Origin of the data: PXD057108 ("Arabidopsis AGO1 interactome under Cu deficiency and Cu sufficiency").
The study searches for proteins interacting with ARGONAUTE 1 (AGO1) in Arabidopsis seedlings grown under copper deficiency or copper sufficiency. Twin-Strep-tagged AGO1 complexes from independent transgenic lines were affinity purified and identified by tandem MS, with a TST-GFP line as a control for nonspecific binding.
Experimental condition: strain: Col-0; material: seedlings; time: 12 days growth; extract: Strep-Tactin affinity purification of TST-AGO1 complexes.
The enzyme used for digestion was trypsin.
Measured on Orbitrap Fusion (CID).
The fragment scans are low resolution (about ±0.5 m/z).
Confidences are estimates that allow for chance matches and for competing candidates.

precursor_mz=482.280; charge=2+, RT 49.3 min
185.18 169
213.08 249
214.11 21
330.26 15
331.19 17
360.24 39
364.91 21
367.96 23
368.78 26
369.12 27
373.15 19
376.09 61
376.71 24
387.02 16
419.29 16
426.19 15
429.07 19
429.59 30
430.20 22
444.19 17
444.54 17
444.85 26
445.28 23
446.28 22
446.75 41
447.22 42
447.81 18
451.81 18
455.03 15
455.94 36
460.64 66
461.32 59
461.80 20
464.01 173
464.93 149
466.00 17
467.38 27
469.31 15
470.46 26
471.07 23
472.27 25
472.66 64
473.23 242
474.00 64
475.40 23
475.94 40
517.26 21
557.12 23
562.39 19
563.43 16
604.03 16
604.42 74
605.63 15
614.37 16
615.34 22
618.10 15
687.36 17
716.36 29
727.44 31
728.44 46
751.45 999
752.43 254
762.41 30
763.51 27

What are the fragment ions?
- y(5), 517.26
- y(6) +S, 604.42
- y(7) +F, 751.45
- b(2) +LV, 213.08
- b(3) +F, 360.24
- b(4) +S, 447.22
- b(7)-H2O, 728.44
- a(2), 185.18
- precursor-H2O^2, 473.23
- y(7) M+1, 752.43

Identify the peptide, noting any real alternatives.
LVFSDLAAK - 95%

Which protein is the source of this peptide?
Peroxisomal ATPase PEX1 (PEX1, Q9FNP1), residues 299 to 307; the same sequence is also encoded elsewhere (other genes: 3).

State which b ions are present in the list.
b2, b3 and b4.